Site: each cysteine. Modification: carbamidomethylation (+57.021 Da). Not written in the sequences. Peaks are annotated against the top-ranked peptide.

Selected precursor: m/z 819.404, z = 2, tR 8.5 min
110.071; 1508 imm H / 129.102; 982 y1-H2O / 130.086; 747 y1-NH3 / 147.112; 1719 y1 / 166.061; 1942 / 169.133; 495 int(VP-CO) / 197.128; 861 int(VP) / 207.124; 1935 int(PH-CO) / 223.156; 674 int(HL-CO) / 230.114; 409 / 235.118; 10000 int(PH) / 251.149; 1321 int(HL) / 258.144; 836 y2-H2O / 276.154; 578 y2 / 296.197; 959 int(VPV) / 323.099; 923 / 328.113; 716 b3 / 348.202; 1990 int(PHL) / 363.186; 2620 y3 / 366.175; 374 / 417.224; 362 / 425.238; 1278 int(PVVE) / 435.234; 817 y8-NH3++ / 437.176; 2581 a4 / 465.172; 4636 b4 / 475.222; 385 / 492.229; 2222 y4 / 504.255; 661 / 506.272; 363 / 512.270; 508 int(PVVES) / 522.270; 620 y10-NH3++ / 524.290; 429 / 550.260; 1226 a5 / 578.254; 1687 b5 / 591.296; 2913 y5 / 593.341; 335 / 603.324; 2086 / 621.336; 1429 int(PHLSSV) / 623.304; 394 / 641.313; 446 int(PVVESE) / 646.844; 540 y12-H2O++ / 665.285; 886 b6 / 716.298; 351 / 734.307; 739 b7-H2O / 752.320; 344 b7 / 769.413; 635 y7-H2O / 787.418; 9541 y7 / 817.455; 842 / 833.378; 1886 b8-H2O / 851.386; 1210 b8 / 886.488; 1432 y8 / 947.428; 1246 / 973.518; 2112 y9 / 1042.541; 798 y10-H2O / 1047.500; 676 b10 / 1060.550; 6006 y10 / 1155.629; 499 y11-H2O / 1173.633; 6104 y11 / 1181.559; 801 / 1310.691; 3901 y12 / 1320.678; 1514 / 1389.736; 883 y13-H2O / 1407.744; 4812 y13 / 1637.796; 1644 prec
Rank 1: DDPHLSSVPVVESEK, probability 0.99
Formula: C70H112N18O27
Monoisotopic mass: 1636.7944 Da
Residues whose order the peaks leave open: P9-V10

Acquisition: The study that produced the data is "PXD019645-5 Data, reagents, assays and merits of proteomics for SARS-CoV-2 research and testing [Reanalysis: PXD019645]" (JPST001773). The digesting enzyme was trypsin. MS instrument: Orbitrap Fusion Lumos.